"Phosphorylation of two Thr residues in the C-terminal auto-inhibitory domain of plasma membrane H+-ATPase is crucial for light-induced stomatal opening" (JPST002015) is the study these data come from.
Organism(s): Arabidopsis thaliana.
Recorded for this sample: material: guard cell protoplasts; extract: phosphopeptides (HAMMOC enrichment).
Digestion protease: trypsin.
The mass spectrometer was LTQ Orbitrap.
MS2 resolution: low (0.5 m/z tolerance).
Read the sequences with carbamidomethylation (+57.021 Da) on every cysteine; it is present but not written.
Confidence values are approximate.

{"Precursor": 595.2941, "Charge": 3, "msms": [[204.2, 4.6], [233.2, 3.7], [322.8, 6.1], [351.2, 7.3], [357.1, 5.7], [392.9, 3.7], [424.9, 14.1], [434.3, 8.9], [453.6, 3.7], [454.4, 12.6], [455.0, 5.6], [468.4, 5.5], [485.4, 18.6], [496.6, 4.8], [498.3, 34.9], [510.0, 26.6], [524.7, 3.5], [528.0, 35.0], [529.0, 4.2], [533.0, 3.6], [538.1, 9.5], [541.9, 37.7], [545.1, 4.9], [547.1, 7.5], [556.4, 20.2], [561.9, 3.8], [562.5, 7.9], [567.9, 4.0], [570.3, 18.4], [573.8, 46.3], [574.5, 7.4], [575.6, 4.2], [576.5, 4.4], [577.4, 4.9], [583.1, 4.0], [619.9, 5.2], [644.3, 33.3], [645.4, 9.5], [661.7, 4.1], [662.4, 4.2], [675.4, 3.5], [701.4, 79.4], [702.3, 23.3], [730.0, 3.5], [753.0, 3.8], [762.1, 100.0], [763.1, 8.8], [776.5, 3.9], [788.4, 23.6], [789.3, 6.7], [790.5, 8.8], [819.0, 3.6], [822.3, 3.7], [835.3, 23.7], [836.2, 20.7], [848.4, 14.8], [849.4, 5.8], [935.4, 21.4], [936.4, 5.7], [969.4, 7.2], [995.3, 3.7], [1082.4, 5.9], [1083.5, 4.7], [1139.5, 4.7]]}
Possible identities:
  IFFHGWFM(ox)GPLTEGK isolated at M+1 [0.90]
  EKLS(ph)YFFELWTLK [0.05]
PTMs: oxidation on M8 | Molecular formula: C87H119N19O20S | Theoretical neutral mass: 1781.8599 Da | Matched intensity: 61% | Bond coverage: 10 of 14
Peak annotations for the leading candidate:
762.1: y13^2+
701.4: y7
541.9: b8^2+
498.3: y9^2+
644.3: y6
835.3: y14^2+
788.4: b6
702.3: y7 iso1
935.4: b7
570.3: b9^2+
848.4: y8
424.9: y8^2+
645.4: y6 iso1
434.3: y4
790.5: b13^2+
351.2: y7^2+
789.3: b6 iso1
322.8: y6^2+
849.4: y8 iso1
936.4: b7 iso1
468.4: b7^2+
619.9: y11^2+
1139.5: b9
204.2: y2
233.2: a2
819.0: b14^2+
675.4: b11^2+